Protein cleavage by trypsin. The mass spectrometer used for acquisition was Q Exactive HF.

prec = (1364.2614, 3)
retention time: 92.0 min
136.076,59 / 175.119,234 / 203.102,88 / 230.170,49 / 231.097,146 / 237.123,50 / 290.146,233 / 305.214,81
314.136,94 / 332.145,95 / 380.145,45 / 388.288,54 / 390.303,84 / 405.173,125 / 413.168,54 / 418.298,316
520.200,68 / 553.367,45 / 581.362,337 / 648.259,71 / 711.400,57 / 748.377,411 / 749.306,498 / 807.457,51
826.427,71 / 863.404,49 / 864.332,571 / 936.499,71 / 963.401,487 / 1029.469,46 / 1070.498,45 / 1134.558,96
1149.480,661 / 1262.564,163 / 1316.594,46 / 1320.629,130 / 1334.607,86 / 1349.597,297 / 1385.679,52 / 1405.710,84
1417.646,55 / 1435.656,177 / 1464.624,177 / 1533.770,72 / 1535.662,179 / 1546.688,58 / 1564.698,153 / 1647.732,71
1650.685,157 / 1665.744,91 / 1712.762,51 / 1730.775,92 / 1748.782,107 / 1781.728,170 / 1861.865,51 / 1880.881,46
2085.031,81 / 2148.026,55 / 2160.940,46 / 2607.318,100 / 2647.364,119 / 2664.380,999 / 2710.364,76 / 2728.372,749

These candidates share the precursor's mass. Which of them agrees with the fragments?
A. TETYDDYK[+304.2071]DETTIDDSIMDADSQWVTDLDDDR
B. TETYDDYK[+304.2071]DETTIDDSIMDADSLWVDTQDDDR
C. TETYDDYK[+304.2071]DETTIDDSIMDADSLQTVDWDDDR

B (TETYDDYK[+304.2071]DETTIDDSIMDADSLWVDTQDDDR). The b and y ion matches total 16 for A, 21 for B and 17 for C.

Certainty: very high
Peak annotations: 175.119 [y1], 290.146 [y2], 405.173 [y3], 520.200 [y4], 648.259 [y5], 749.306 [y6], 864.332 [y7], 963.401 [y8], 1149.480 [y9], 1262.564 [y10], 1349.597 [y11], 1464.624 [y12], 1535.662 [y13], 1650.685 [y14], 1781.728 [y15], 231.097 [b2], 332.145 [b3], 1320.629 [b8], 1435.656 [b9], 1564.698 [b10], 1665.744 [b11], 314.136 [b3-H2O], 1417.646 [b9-H2O], 1546.688 [b10-H2O], 1647.732 [b11-H2O], 1748.782 [b12-H2O], 1861.865 [b13-H2O], 203.102 [a2], 380.145 [int. TYD], 711.400 [int. DYK[+304.2071]], 826.427 [int. DDYK[+304.2071]], 136.076 [Imm-Y], 305.214 [cleaved tag]